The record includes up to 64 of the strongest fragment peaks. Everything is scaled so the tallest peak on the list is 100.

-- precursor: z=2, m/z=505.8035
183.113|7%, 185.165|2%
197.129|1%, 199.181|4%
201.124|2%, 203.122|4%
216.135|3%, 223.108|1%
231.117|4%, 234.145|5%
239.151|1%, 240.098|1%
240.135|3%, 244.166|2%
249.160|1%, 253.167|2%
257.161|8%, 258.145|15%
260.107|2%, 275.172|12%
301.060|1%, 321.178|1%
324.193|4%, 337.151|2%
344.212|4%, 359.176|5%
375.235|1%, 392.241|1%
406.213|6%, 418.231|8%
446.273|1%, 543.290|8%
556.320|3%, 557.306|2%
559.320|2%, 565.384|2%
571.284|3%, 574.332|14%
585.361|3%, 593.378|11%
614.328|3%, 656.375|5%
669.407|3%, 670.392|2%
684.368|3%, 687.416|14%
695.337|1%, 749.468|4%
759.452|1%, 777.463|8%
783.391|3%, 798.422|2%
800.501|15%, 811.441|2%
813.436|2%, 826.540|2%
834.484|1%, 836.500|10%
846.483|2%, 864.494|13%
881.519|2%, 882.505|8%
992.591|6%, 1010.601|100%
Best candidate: [Gln->pyro-Glu]-QVLIRPSSK
Reliability: 0.50
Competing matches: [Gln->pyro-Glu]-QVLLRPSSK [0.50]
Neutral mass: 1009.592 Da
Peak identities under the best match: 183.113 [a2], 216.135 [y2-H2O], 234.145 [y2], 321.178 [y3], 324.193 [b3], 344.212 [y6²⁺], 392.241 [y7-NH3²⁺], 418.231 [y4], 556.320 [y5-H2O], 557.306 [y5-NH3], 565.384 [a5], 574.332 [y5], 593.378 [b5], 669.407 [y6-H2O], 670.392 [y6-NH3], 687.416 [y6], 749.468 [a7], 759.452 [b7-H2O], 777.463 [b7], 800.501 [y7], 836.500 [a8], 846.483 [b8-H2O], 864.494 [b8], 1010.601 [prec]

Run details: Species sampled: Saccharomyces cerevisiae. Conditions of this sample: material: affinity pull-down eluate. Proteins were cut into peptides with trypsin. Mass spectrometer: Orbitrap Fusion Lumos. These are deconvoluted peaks, so an ion of higher charge, the precursor included, can appear at its 1+ m/z.